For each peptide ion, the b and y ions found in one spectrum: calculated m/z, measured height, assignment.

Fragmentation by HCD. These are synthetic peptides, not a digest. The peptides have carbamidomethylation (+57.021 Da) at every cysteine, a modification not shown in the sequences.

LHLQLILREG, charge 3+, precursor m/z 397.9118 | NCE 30
474.267:1.000 [y4] 492.293:0.330 [b4] 251.150:0.280 [b2] 587.351:0.260 [y5] 364.234:0.220 [b3] 605.377:0.190 [b5]
361.183:0.120 [y3] 700.435:0.040 [y6] 246.650:0.020 [b4(2+)]

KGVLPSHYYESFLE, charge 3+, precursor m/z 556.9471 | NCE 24
148.060:1.000 [y1] 704.848:0.910 [b12(2+)] 631.314:0.590 [b11(2+)] 761.390:0.580 [b13(2+)] 261.145:0.350 [y2] 587.798:0.170 [b10(2+)]
523.277:0.050 [b9(2+)] 398.276:0.030 [b4] 441.745:0.010 [b8(2+)] 719.420:0.010 [b7] 882.483:0.010 [b8]

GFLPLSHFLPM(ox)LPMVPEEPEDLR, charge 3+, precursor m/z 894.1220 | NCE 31
984.463:1.000 [y8] 288.203:0.410 [y2] 1012.561:0.300 [b9] 629.325:0.260 [y5] 758.368:0.150 [y6] 1083.532:0.150 [y9]
899.477:0.140 [b8] 492.735:0.130 [y8(2+)] 1311.625:0.130 [y11] 175.119:0.070 [y1] 205.097:0.070 [b2] 887.411:0.060 [y7]
555.311:0.050 [b10(2+)] 752.409:0.050 [b7] 1369.734:0.040 [b12] 318.181:0.030 [b3] 403.230:0.030 [y3] 542.269:0.030 [y9(2+)]
628.828:0.030 [b11(2+)] 1256.650:0.030 [b11] 733.897:0.020 [b13(2+)] 786.376:0.020 [y13(2+)] 1109.614:0.020 [b10] 1214.572:0.020 [y10]
415.234:0.010 [b4] 656.316:0.010 [y11(2+)] 1668.797:0.010 [y14]

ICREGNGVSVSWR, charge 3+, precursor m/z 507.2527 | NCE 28
634.331:1.000 [y5] 448.230:0.310 [y3] 787.352:0.310 [b7] 703.833:0.250 [y12(2+)] 547.299:0.160 [y4] 430.223:0.110 [b3]
394.179:0.100 [b7(2+)] 886.420:0.080 [b8] 623.818:0.060 [y11(2+)] 175.119:0.040 [y1] 361.198:0.040 [y2] 616.287:0.040 [b5]
730.330:0.040 [b6] 733.399:0.040 [y6] 790.421:0.040 [y7] 487.230:0.030 [b9(2+)] 274.122:0.020 [b2] 365.669:0.020 [b6(2+)]
317.669:0.010 [y5(2+)] 973.452:0.010 [b9]

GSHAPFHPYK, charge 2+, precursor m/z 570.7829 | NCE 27
788.409:1.000 [y6] 353.157:0.520 [b4] 498.756:0.510 [y8(2+)] 407.229:0.470 [y3] 282.120:0.440 [b3] 859.446:0.390 [y7]
734.337:0.310 [b7] 147.113:0.210 [y1] 497.730:0.090 [b9(2+)] 994.453:0.080 [b9] 310.176:0.060 [y2] 416.198:0.040 [b8(2+)]
597.278:0.040 [b6] 542.272:0.030 [y9(2+)]

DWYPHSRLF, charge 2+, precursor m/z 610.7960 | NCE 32
756.415:1.000 [y6] 302.114:0.600 [b2] 378.711:0.440 [y6(2+)] 330.185:0.260 [y5(2+)] 659.362:0.150 [y5] 166.086:0.140 [y1]
919.478:0.140 [y7] 522.303:0.130 [y4] 460.243:0.100 [y7(2+)] 435.271:0.030 [y3] 279.170:0.020 [y2] 465.177:0.020 [b3]
471.714:0.020 [b7(2+)] 553.283:0.010 [y8(2+)]

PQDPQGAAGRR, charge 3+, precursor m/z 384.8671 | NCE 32
406.728:1.000 [y8(2+)] 175.119:0.140 [y1] 528.271:0.130 [y10(2+)] 226.119:0.090 [b2] 464.241:0.060 [y9(2+)] 341.146:0.050 [b3]
587.337:0.050 [y6] 294.172:0.040 [y6(2+)] 358.202:0.030 [y7(2+)] 459.279:0.020 [y4]

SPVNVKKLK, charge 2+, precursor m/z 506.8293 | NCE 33
729.498:1.000 [y6] 463.313:0.850 [y8(2+)] 147.113:0.800 [y1] 185.092:0.690 [b2] 828.567:0.610 [y7] 388.292:0.360 [y3]
516.387:0.340 [y4] 398.203:0.280 [b4] 615.455:0.270 [y5] 497.272:0.260 [b5] 260.197:0.230 [y2] 866.546:0.230 [b8]
284.160:0.190 [b3] 414.787:0.190 [y7(2+)] 753.462:0.130 [b7] 313.187:0.070 [b6(2+)] 625.367:0.070 [b6] 433.777:0.050 [b8(2+)]
925.619:0.040 [y8] 377.235:0.020 [b7(2+)]

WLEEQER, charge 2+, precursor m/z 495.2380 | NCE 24
690.305:1.000 [y5] 803.389:0.330 [y6] 300.171:0.210 [b2] 561.263:0.170 [y4] 432.220:0.070 [y3] 175.119:0.050 [y1]
304.162:0.050 [y2] 429.213:0.030 [b3]

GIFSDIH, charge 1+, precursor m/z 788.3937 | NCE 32
156.077:1.000 [y1] 269.161:0.450 [y2] 520.240:0.240 [b5] 318.181:0.180 [b3] 471.220:0.160 [y4] 384.188:0.110 [y3]
618.288:0.110 [y5] 171.113:0.070 [b2] 633.324:0.060 [b6] 405.213:0.040 [b4]